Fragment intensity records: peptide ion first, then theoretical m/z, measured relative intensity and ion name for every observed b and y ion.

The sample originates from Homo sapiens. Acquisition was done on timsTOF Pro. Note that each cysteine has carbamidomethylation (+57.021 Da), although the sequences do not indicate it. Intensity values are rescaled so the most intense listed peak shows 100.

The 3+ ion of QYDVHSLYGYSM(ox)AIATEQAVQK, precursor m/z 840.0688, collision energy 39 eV
```
374.2398: 54 "y3"
445.2769: 41 "y4"
506.2245: 29 "b4"
573.3355: 36 "y5"
603.3134: 62 "y11²⁺"
613.7775: 58 "b10²⁺"
643.2834: 34 "b5"
646.8294: 45 "y12²⁺"
657.2935: 51 "b11²⁺"
702.3781: 55 "y6"
730.3155: 33 "b6"
730.8112: 40 "b12²⁺"
756.8718: 66 "y14²⁺"
766.3298: 31 "b13²⁺"
803.4258: 100 "y7"
843.3995: 53 "b7"
874.4629: 63 "y8"
938.4615: 16 "y17²⁺"
987.5469: 24 "y9"
1006.4629: 18 "b8"
1056.5251: 23 "y19²⁺"
1058.5841: 31 "y10"
1063.4844: 23 "b9"
1122.5176: 49 "b20²⁺"
1205.6195: 5 "y11"
1226.5476: 33 "b10"
1512.7363: 33 "y14"
```

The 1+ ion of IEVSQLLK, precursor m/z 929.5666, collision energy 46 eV
```
373.2809: 56 "y3"
429.2344: 56 "b4"
501.3395: 73 "y4"
557.2930: 54 "b5"
588.3715: 70 "y5"
670.3770: 55 "b6"
687.4399: 100 "y6"
783.4611: 40 "b7"
```

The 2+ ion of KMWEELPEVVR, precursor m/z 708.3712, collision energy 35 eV
```
373.2558: 53 "y3"
446.2220: 79 "b3"
599.3511: 93 "y5"
704.3073: 60 "b5"
712.4352: 98 "y6"
817.3913: 100 "b6"
841.4778: 57 "y7"
970.5204: 84 "y8"
1043.4867: 68 "b8"
1156.5997: 65 "y9"
1241.6234: 58 "b10"
1287.6401: 66 "y10"
```

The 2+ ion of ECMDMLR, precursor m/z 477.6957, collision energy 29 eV
```
288.2030: 64 "y2"
419.2435: 64 "y3"
534.2704: 28 "y4"
665.3109: 100 "y5"
825.3416: 36 "y6"
```

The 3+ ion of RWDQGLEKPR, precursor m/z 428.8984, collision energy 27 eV
```
400.2667: 100 "y3"
458.2146: 65 "b3"
529.3093: 41 "y4"
586.2732: 96 "b4"
642.3933: 43 "y5"
643.2947: 52 "b5"
699.4148: 84 "y6"
885.4213: 28 "b7"
```

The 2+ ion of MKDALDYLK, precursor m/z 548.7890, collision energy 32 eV
```
375.1697: 41 "b3"
423.2602: 38 "y3"
446.2068: 60 "b4"
538.2872: 39 "y4"
651.3712: 85 "y5"
674.3178: 57 "b6"
722.4083: 53 "y6"
837.3811: 100 "b7"
837.4352: 51 "y7"
965.5302: 44 "y8"
```

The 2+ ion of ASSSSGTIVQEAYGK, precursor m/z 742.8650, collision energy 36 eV
```
246.1084: 100 "b3"
367.1976: 37 "y3"
438.2347: 62 "y4"
567.2773: 50 "y5"
578.2416: 38 "b7"
691.3257: 59 "b8"
695.3359: 31 "y6"
790.3941: 57 "b9"
907.4883: 49 "y8"
1008.5360: 36 "y9"
1065.5575: 75 "y10"
1152.5895: 53 "y11"
1239.6216: 62 "y12"
1326.6536: 46 "y13"
```

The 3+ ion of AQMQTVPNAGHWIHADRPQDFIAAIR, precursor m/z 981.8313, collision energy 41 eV
```
560.2497: 72 "b5"
651.3517: 61 "y11²⁺"
659.3181: 36 "b6"
661.3090: 77 "b12²⁺"
690.4297: 54 "y6"
755.3997: 64 "y13²⁺"
805.4567: 39 "y7"
973.5108: 85 "y16²⁺"
1002.0215: 46 "y17²⁺"
1135.5312: 24 "b11"
1143.0880: 100 "y20²⁺"
1186.6691: 51 "y10"
1192.6222: 18 "y21²⁺"
1243.1460: 42 "y22²⁺"
1307.1753: 44 "y23²⁺"
1372.6956: 14 "y24²⁺"
```

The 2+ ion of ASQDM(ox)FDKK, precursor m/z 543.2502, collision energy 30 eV
```
275.2078: 65 "y2"
537.3031: 73 "y4"
684.3385: 100 "y5"
799.3655: 62 "y6"
927.4241: 18 "y7"
939.3876: 47 "b8"
1014.4561: 47 "y8"
```

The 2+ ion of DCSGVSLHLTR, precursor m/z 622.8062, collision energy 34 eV
```
276.0649: 54 "b2"
389.2507: 29 "y3"
519.1868: 47 "b5"
526.3096: 32 "y4"
639.3937: 27 "y5"
719.3029: 31 "b7"
726.4257: 100 "y6"
825.4941: 48 "y7"
856.3618: 36 "b8"
882.5156: 22 "y8"
969.4459: 54 "b9"
969.5476: 25 "y9"
```

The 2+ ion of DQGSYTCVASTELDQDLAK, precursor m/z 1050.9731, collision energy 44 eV
```
551.2096: 58 "b5"
652.2573: 92 "b6"
689.3464: 61 "y6"
812.2880: 57 "b7"
911.3564: 47 "b8"
931.4731: 41 "y8"
982.3935: 62 "b9"
1032.5208: 100 "y9"
1190.5900: 28 "y11"
1289.6583: 76 "y12"
```

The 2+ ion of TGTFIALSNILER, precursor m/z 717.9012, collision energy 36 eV
```
260.1241: 51 "b3"
304.1616: 47 "y2"
407.1925: 50 "b4"
417.2456: 51 "y3"
520.2766: 38 "b5"
591.3137: 42 "b6"
644.3726: 18 "y5"
704.3978: 28 "b7"
731.4046: 74 "y6"
844.4887: 76 "y7"
915.5258: 100 "y8"
1028.6099: 59 "y9"
1175.6783: 27 "y10"
1276.7260: 22 "y11"
```